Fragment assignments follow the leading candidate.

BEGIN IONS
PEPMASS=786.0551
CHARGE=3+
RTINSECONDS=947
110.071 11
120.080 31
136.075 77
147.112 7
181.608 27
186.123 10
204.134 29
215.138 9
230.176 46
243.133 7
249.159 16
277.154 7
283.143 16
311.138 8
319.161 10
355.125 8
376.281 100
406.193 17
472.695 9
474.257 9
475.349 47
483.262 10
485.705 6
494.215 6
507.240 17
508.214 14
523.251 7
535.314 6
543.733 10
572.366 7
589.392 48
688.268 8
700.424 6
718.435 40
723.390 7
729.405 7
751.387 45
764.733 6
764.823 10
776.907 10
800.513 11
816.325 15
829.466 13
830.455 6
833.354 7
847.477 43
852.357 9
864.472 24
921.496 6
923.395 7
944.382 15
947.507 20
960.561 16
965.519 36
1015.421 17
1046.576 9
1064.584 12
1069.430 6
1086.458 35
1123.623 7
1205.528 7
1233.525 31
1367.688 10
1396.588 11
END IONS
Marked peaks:
y2 +VK[+229.1629] 475.35
y3 +N 589.39
y4 +E 718.44
y5 +E 847.48
y6 +I 960.56
y7 +Y 1123.62
b6 688.27
b7 +Q 816.33
b8 +Q 944.38
b8²⁺ 472.70
b9 +A 1015.42
b9²⁺ 508.21
b10 +A 1086.46
b10²⁺ 543.73
b11 +F 1233.53
b12 +Y 1396.59
y3-NH3 572.37
y4-H2O 700.42
y5-H2O 829.47
b10-NH3 1069.43
a11 1205.53
int IE-CO 215.14
int IE 243.13
int YI-CO 249.16
int YI 277.15
int FY-CO 283.14
int FY 311.14
imm H 110.07
imm F 120.08
imm Y 136.08
What it could be: {"YGENSHQQAAFYIEENVK[+229.1629]": "99%"}
Monoisotopic mass: 2355.1334 Da
Mass error: +4.3 ppm
Matched intensity: 51%
Cleavages seen: 11 of 17
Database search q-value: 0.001
From protein: Bifunctional purine biosynthesis protein PurH (purH, Q8X611)
Taxon: Escherichia coli
Measured neutral mass: 2355.143 Da
Order not shown by the fragments: Y1-H6, V17-K18

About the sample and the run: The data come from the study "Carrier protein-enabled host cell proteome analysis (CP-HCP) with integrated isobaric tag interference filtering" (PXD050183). The biological material was derived from Escherichia coli. Experimental condition: strain: DH5-alpha; material: cell lysate digest; medium: LB broth. Proteins were subjected to digestion with trypsin. Data were collected with HCD fragmentation on Orbitrap Fusion.